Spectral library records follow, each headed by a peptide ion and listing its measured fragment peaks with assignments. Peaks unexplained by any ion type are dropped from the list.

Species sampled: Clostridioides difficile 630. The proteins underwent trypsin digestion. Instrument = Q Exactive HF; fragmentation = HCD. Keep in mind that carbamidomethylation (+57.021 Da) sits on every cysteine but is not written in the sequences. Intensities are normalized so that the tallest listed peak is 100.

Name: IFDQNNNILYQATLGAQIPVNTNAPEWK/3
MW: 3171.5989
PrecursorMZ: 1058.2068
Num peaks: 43
101.072 9 immonium Q
120.082 2 immonium F
129.066 4 internal-GA
136.076 14 immonium Y
169.133 9 internal-PV-28
197.128 5 internal-PV
200.104 8 internal-QA
227.102 5 internal-PE
233.165 7 a2
257.125 8 internal-GAQ
261.160 2 b2
272.161 2 internal-TLG
283.140 13 internal-NAP
292.129 11 internal-YQ
311.171 5 internal-PVN
333.192 13 y2
343.198 4 internal-ATLG
370.208 6 internal-LGAQ
405.211 5 internal-LYQ
413.181 4 internal-PEW
559.289 47 y4
578.295 8 y10^2
597.300 13 internal-PVNTNA
630.325 8 y5
732.338 5 b6
744.375 7 y6
829.344 7 b7-17
845.410 6 y7
846.378 8 b7
941.444 2 b8-18
942.432 17 b8-17
959.459 33 b8
1055.515 9 b9-17
1072.547 15 b9
1137.564 4 y10-18
1138.562 10 y10-17
1155.581 100 y10
1218.584 5 b10-17
1235.605 7 b10
1268.656 9 y11
1379.688 2 y12-17
1396.727 4 y12
1524.780 5 y14
Reliability: 0.99

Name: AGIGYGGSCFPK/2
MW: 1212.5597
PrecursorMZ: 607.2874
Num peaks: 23
120.081 9 immonium F
129.066 4 b2
129.103 16 y1-18
130.086 6 y1-17
136.076 60 immonium Y
143.118 17 internal-GI-28
147.113 13 y1
171.113 8 internal-GI
226.155 14 y2-18
228.135 10 internal-GIG
242.150 6 b3
244.166 51 y2
271.177 8 a4
278.114 3 internal-GYG
299.173 13 b4
391.235 15 y3
551.268 10 y4
598.279 4 prec-18^2
638.292 4 y5
695.318 22 y6
752.340 91 y7
915.396 30 y8
972.425 100 y9
Reliability: 0.99

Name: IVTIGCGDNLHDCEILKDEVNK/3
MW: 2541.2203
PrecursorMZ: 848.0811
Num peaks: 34
129.103 23 y1-18
147.113 7 y1
183.113 3 internal-VT-18
185.165 100 a2
187.145 72 internal-TI-28
201.124 6 internal-VT
213.160 70 b2
215.139 14 internal-TI
242.188 5 internal-LK
244.130 6 y2-17
261.155 24 y2
296.198 43 b3-18
314.208 43 b3
360.227 5 y3
409.282 4 b4-18
472.240 5 y4-17
489.269 17 y4
604.302 21 y5
732.395 17 y6
750.367 7 y12^2
845.481 14 y7
863.933 13 y14^2
949.950 12 y16^2
958.564 4 y8
1029.967 20 y17^2
1049.476 5 y18-18^2
1049.971 17 y18-17^2
1058.475 98 y18^2
1115.025 19 y19^2
1157.045 6 y20-17^2
1165.553 49 y20^2
1247.647 15 y10
1362.675 17 y11
1499.719 17 y12
Reliability: 0.99